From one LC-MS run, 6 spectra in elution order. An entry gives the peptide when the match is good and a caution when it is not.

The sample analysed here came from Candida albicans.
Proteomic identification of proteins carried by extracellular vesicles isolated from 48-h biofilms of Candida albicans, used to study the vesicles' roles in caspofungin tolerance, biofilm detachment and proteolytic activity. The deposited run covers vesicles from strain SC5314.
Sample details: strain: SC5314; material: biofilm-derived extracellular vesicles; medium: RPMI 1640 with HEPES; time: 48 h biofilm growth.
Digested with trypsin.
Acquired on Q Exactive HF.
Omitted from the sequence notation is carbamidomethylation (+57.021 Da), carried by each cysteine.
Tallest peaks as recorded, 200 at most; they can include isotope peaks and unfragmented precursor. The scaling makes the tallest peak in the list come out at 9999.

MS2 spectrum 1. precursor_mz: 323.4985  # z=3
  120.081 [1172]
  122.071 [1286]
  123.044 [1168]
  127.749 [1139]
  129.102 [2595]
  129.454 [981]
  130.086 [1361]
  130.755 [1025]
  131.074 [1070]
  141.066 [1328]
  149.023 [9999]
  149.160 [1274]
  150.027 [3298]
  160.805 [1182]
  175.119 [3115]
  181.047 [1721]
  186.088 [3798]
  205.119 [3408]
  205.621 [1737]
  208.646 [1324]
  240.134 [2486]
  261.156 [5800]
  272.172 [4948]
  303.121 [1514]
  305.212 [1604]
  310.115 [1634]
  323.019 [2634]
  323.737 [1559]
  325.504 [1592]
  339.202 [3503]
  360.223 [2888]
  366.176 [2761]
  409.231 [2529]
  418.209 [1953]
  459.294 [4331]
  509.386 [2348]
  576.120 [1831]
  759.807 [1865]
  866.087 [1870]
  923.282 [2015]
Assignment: unidentified

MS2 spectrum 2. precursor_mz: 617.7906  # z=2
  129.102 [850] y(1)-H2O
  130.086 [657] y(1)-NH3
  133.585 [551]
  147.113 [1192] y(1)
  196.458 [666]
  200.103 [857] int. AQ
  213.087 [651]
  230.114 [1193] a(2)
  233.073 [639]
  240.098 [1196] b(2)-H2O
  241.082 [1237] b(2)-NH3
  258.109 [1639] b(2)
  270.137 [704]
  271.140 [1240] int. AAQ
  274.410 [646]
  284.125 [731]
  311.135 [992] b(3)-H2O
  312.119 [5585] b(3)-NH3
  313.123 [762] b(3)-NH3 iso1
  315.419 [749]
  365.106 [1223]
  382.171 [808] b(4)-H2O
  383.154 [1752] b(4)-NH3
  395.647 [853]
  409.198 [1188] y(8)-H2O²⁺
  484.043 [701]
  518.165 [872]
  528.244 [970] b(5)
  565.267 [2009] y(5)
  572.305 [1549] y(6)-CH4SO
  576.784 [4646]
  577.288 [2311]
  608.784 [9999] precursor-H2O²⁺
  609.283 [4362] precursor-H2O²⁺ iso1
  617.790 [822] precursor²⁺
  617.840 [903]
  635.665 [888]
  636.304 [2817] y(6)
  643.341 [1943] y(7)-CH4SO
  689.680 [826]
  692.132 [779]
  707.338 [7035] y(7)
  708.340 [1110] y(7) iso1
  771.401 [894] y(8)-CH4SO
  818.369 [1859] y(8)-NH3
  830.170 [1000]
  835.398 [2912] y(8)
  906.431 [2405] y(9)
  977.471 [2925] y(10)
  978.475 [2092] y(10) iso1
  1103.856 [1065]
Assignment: QEAAQAAAM(+15.99)AEK - confident
Modifications: oxidation on M9; Elemental formula: C49H83N15O20S; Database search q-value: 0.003; Stretches of unproven order: Q1-E2, A8-E11

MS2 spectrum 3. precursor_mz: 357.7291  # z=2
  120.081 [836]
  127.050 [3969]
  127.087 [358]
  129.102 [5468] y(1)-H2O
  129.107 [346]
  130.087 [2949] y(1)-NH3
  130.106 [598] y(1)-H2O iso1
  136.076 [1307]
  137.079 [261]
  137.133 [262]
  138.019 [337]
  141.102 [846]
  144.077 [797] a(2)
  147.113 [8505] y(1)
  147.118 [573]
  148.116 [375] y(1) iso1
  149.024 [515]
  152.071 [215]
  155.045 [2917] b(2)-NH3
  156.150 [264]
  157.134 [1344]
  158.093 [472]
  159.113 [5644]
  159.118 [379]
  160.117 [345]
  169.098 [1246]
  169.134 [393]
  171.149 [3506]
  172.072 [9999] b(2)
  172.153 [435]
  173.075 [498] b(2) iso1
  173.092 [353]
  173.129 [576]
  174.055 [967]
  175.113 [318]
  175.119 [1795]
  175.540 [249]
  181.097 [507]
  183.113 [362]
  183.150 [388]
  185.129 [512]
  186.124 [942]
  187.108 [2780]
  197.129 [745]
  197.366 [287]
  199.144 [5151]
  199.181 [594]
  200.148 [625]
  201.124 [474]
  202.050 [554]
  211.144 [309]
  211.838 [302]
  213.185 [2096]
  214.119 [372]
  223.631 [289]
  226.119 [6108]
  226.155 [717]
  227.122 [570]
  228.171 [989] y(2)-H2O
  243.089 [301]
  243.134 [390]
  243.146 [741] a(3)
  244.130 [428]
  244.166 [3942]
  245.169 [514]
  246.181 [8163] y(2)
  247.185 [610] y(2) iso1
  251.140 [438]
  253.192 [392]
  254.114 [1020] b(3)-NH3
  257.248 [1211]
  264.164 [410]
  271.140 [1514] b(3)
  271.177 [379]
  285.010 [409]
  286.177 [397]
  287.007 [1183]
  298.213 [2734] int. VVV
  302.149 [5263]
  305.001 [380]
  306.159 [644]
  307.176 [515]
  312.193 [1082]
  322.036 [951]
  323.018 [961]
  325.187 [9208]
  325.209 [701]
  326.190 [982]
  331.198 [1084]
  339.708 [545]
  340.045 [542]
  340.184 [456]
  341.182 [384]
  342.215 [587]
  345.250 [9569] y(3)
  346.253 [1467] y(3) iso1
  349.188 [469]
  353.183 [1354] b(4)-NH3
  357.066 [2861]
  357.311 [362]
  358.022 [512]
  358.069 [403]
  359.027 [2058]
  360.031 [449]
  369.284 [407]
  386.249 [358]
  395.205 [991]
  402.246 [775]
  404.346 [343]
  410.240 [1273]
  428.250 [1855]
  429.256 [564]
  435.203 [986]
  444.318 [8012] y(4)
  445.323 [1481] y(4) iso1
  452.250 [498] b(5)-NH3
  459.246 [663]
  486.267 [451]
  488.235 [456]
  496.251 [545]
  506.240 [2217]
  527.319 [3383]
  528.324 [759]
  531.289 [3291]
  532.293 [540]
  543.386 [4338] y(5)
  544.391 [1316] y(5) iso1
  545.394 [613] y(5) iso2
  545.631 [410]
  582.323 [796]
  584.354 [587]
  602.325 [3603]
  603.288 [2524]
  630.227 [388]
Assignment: GNVVVVK - likely

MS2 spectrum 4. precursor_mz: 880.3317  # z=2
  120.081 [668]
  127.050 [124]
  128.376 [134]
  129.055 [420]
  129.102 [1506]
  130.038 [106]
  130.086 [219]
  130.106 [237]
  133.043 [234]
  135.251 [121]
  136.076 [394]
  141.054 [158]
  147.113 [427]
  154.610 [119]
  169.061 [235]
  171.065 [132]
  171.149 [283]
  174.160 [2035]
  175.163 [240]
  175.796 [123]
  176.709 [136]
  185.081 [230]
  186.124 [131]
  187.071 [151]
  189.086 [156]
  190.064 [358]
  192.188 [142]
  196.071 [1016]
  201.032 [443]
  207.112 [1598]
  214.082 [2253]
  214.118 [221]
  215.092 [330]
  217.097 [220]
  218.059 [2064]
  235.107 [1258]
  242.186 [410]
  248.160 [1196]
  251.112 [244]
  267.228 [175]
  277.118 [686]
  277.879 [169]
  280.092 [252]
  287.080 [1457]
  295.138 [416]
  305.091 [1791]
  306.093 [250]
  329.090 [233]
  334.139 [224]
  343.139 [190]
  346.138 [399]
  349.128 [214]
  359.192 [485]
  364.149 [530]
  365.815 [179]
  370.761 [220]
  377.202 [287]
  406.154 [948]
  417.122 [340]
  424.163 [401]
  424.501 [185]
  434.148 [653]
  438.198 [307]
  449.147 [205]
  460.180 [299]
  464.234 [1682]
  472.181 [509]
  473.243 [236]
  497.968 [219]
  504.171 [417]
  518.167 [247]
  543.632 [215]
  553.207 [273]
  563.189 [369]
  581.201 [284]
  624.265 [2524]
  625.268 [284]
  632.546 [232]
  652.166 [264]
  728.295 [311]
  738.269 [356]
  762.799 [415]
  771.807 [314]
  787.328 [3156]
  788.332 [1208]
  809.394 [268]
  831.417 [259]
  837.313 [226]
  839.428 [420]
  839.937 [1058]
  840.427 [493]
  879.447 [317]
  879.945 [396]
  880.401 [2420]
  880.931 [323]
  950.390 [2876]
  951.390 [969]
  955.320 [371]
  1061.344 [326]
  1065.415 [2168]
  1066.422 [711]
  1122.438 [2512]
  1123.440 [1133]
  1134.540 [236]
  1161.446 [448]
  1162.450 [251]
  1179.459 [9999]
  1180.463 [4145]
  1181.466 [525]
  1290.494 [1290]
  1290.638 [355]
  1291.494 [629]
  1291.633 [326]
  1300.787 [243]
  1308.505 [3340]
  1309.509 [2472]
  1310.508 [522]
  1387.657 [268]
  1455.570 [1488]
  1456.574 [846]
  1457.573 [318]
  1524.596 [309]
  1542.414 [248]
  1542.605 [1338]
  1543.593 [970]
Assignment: no confident match

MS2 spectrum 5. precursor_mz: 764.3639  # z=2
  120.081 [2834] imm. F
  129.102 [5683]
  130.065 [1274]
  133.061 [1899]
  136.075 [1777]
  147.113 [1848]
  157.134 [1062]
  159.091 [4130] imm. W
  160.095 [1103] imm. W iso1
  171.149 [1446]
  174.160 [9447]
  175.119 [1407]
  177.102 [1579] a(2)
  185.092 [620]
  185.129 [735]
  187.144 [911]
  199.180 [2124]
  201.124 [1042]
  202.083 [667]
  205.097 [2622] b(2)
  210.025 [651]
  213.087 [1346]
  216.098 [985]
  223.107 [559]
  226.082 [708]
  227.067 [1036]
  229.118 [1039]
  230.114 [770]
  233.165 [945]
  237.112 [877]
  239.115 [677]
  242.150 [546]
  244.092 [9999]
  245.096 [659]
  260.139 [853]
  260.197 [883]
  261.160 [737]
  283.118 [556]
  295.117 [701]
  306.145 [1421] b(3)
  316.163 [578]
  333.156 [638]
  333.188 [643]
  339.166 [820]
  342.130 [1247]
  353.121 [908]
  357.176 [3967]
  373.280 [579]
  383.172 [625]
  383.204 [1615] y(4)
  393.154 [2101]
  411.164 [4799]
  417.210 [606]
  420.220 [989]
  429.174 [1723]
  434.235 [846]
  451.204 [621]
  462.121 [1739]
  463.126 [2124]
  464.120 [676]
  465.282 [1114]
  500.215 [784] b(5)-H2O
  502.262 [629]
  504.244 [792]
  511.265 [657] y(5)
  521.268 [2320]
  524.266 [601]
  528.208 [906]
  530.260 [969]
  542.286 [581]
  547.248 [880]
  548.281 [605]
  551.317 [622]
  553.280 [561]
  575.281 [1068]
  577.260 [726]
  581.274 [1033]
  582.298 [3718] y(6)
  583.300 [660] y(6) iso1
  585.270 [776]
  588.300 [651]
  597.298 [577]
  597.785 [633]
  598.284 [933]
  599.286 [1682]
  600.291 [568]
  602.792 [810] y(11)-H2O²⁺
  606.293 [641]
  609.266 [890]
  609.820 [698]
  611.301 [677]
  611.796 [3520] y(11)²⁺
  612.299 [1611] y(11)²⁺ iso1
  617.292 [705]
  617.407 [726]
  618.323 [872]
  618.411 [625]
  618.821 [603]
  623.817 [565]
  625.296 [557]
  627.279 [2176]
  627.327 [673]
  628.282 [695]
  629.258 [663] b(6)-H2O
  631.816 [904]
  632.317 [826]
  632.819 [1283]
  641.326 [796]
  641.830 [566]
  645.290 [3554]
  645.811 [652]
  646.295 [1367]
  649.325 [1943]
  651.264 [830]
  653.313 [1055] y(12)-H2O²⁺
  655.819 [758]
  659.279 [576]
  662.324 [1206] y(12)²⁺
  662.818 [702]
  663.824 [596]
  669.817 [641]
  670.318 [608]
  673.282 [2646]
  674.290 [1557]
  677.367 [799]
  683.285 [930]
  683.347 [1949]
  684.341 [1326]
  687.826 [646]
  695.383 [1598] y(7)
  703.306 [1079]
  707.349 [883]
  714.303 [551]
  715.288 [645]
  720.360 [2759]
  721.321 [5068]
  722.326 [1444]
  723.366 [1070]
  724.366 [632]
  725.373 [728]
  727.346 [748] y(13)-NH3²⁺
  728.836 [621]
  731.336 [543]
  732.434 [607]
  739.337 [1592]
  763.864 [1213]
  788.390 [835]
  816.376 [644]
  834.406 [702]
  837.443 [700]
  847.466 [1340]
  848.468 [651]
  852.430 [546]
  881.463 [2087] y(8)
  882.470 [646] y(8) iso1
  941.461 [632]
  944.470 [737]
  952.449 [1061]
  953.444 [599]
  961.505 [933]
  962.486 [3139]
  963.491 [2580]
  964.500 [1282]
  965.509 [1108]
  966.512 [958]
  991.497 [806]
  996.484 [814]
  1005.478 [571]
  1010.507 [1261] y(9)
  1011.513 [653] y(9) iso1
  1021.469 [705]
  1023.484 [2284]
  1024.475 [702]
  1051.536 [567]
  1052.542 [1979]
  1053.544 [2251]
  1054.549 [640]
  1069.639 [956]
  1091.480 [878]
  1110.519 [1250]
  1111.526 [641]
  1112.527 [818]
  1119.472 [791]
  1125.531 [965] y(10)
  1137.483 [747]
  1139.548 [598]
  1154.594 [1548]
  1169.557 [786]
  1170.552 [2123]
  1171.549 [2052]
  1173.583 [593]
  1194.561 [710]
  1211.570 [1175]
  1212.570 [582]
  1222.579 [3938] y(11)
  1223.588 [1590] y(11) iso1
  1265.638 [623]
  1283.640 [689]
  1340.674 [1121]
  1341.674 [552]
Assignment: GFTPDEWIAQGGHL - confident
Modifications: none; Elemental formula: C70H98N18O21; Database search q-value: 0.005; Stretches of unproven order: G1-F2, G11-L14

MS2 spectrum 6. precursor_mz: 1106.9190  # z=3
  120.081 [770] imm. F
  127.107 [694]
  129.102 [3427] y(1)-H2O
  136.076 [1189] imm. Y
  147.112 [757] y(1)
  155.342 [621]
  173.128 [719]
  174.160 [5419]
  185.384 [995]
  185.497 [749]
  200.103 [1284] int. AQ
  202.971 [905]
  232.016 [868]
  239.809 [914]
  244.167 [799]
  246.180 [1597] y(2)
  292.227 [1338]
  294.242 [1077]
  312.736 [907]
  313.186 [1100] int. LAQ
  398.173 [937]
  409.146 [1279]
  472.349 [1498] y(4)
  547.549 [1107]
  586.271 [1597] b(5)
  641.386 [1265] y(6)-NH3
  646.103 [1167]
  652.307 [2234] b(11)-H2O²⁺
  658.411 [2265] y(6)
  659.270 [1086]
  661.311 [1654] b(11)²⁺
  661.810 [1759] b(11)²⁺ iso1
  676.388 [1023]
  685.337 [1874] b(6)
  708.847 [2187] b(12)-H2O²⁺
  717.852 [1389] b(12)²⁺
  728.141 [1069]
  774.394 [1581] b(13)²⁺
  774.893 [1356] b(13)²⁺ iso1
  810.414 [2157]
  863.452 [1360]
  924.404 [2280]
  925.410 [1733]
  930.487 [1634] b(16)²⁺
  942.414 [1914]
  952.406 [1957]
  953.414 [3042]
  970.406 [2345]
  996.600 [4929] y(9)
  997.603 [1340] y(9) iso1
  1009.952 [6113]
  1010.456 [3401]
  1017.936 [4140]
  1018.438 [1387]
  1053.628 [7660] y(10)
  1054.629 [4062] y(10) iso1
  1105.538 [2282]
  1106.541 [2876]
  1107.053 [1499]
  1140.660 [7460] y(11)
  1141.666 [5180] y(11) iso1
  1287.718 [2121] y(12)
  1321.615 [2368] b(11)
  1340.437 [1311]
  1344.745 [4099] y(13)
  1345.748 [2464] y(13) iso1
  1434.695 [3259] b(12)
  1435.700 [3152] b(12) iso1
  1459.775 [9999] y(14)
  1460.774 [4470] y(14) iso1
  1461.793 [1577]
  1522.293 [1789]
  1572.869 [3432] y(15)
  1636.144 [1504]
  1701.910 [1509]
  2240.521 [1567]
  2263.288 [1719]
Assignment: LEDEVVKEYESILAQIDGFSGPQLGELIVK - confident
Modifications: none; Elemental formula: C150H240N34O50; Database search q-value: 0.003; Stretches of unproven order: L1-V5, K7-S11, A14-Q15, P22-L24, G25-E26